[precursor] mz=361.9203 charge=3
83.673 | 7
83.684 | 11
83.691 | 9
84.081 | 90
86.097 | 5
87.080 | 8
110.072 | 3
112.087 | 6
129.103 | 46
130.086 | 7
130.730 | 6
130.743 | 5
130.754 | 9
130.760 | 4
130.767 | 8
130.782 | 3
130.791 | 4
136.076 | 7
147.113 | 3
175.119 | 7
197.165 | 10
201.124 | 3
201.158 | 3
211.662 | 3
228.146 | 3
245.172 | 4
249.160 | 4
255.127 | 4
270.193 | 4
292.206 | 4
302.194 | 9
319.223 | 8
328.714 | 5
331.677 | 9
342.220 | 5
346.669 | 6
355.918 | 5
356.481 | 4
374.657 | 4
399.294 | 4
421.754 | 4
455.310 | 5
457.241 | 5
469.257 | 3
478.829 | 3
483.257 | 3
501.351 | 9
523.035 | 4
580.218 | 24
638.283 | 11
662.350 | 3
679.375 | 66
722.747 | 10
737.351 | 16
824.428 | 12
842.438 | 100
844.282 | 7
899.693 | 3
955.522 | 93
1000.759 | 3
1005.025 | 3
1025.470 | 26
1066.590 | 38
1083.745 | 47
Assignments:
- 147.11: y1
- 501.35: y4
- 270.19: b2
- 455.31: b4
- 292.21: b5++
- 129.10: y1-H2O
- 130.09: y1-NH3
- 355.92: p-H2O+++
- 1083.75: p
- 84.08: immonium K-NH3
- 86.10: immonium L/I
- 112.09: immonium R-NH3
Peptide candidates:
1) RLGKKVRVK [high]
Modified residues: none | Molecular formula: C48H94N18O10 | Calculated mass: 1082.7400 Da | Precursor error: -0.9 ppm | Matched intensity: 27% | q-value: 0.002 | Protein: Ubiquitin-like protein 5 (UBL5, Q9BZL1) | Protein positions: 9-17 | Measured neutral mass: 1082.739 Da | Residues the ladder does not order: R1-L2, G3-K4, V6-V8

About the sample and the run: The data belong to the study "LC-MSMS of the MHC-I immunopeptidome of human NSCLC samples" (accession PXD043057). Organism(s): Homo sapiens. The sample: material: lung tumor tissue; clinical group: non-small cell lung carcinoma; extract: MHC class I immunoprecipitation (W6/32), eluted peptides. Digestion protocol: none (no protease). Run on orbitrap.